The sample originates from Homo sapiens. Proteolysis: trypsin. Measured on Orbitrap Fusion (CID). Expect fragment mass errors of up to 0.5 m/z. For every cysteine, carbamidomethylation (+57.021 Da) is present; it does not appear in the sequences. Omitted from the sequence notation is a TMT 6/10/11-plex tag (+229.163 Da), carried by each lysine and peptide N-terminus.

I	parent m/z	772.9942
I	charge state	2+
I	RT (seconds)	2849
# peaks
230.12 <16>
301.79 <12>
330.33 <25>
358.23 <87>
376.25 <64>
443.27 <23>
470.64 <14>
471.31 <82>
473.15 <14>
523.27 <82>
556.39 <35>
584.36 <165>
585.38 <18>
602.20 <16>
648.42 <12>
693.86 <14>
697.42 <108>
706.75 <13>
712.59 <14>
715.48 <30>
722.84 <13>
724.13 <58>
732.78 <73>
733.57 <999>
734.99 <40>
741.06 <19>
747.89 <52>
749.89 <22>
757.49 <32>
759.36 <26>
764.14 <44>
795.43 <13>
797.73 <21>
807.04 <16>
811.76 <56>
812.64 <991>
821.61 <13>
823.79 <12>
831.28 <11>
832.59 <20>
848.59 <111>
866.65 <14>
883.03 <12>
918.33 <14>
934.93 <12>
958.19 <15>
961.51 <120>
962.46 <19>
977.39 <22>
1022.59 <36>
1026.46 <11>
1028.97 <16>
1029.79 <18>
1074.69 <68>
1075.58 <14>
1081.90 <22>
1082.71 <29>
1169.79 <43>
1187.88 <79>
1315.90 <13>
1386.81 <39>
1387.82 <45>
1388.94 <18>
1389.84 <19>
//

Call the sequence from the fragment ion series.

The precursor sits at m/z 772.9942 with charge 2+, so the neutral mass is 1543.974 Da.

In the y series, reading runs from the C-terminus and begins at water plus a proton (19.018):
y1 376.25: +357.23 = K(+229.16)
y2 523.27: +147.02 = F
y4 733.57: +210.30 = a gap (could be L/I + P, in either order)
y5 848.59: +115.02 = D
y6 961.51: +112.92 = L/I
y7 1074.69: +113.18 = L/I
y8 1187.88: +113.19 = L/I
Delta (MH+ - last y): 357.10 = Q with the terminal +229.16

Reading the b ions from the N-terminus, with a proton (1.007) as the start:
b1 358.23: +357.22 = Q with the terminal +229.16
b2 471.31: +113.08 = L/I
b3 584.36: +113.05 = L/I
b4 697.42: +113.06 = L/I
b5 812.64: +115.22 = D
b7 1022.59: +209.95 = a gap (could be L/I + P, in either order)
MH+ minus water minus the last b ion: 504.38 = a gap (could be F + K(+229.16), or K(+229.16) + M(+15.99), in either order)

Putting the steps together: QLLLD[gap 209.95]FK. This is not a full sequence. Each L may be isoleucine.

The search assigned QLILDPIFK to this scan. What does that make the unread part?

The gap of 209.95 is PI, calculated 210.137.
Whole peptide: calculated 1543.974 Da, measured 1543.974.

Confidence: high
Ions assigned: 330.33 (a1); 358.23 (b1); 376.25 (y1); 443.27 (a2); 471.31 (b2); 523.27 (y2); 556.39 (a3); 584.36 (b3); 585.38 (b3 M+1); 697.42 (b4); 715.48 (y4-18); 733.57 (y4); 764.14 (parent-18^2); 812.64 (b5); 848.59 (y5); 961.51 (y6); 962.46 (y6 M+1); 1022.59 (b7); 1074.69 (y7); 1075.58 (y7 M+1); 1187.88 (y8)